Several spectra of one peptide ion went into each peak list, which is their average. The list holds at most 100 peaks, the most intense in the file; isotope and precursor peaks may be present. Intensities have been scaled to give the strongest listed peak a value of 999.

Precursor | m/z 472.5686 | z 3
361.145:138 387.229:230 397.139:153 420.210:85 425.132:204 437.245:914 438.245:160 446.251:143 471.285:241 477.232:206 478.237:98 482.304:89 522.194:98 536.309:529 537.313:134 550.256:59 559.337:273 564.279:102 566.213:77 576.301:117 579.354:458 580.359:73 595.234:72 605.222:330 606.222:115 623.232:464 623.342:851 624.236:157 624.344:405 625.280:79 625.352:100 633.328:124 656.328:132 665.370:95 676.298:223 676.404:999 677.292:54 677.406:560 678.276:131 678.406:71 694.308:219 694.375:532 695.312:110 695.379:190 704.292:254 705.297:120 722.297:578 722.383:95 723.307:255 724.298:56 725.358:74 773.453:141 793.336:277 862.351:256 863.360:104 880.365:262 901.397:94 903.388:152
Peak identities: 397.139 (a4+), 420.210 (y3-NH3+), 425.132 (b4+), 437.245 (y3+), 438.245 (y3+ isotope), 522.194 (b5+), 536.309 (y4+), 537.313 (y4+ isotope), 595.234 (a6+), 605.222 (b6-H2O+), 606.222 (b6-H2O+ isotope), 623.232 (b6+), 623.342 (y5+), 624.236 (b6+ isotope), 624.344 (y5+ isotope), 625.352 (y5+ 2nd isotope), 694.308 (a7+), 694.375 (y6+), 695.312 (a7+ isotope), 695.379 (y6+ isotope), 704.292 (b7-H2O+), 705.297 (b7-H2O+ isotope), 722.297 (b7+), 723.307 (b7+ isotope), 724.298 (b7+ 2nd isotope), 793.336 (b8+), 862.351 (b9-H2O+), 863.360 (b9-H2O+ isotope), 880.365 (b9+)
Top hit: GDDHPTVASVYVR
How sure: 0.99
Modifications: none
Molecular formula: C61H94N18O21
Calculated mass: 1414.6841 Da
Explained intensity: 60%
Cleavages seen: 7 of 12

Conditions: Sample source (organism): Zea mays. The spectra were recorded with CID fragmentation.